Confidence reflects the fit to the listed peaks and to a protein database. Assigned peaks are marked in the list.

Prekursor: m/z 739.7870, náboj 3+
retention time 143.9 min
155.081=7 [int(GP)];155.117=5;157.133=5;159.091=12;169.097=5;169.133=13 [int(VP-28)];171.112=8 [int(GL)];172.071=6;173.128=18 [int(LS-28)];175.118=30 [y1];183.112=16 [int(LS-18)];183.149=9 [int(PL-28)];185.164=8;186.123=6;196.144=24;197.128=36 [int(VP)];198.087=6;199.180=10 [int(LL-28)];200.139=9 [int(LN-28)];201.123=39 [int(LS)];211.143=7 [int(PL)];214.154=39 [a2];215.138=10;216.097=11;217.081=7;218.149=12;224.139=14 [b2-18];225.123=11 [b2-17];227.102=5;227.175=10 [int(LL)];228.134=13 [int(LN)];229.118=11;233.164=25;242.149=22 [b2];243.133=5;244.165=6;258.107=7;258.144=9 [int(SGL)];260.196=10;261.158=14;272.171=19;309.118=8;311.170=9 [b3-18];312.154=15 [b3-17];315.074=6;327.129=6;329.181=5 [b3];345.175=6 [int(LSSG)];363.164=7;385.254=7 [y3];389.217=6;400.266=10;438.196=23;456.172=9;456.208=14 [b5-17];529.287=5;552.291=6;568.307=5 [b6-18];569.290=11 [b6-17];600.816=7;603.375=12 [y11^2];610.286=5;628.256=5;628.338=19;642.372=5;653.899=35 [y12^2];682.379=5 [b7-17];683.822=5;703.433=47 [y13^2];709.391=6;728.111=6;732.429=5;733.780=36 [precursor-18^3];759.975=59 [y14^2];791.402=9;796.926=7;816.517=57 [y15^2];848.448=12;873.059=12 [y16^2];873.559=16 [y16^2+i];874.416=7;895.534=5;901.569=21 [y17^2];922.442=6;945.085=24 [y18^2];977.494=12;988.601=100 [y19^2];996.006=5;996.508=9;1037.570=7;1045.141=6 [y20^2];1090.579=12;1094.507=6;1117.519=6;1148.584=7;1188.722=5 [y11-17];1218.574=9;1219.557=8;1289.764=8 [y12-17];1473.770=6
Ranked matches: {"QLSSGLLLVTGPLALNRVPLR": 0.99}
Modified residues: none | Calculated mass: 2216.3369 Da | Explained intensity: 63% | Source protein: Large ribosomal subunit protein eL6 (RPL6, A0A671YLF6) | Location: 173-193 | Order taken from the database: G11-V18, P19-L20

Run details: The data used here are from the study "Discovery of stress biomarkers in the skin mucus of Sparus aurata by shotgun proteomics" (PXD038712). Organism(s): Sparus aurata. Peptides were produced with trypsin as the protease. Instrument = Q Exactive.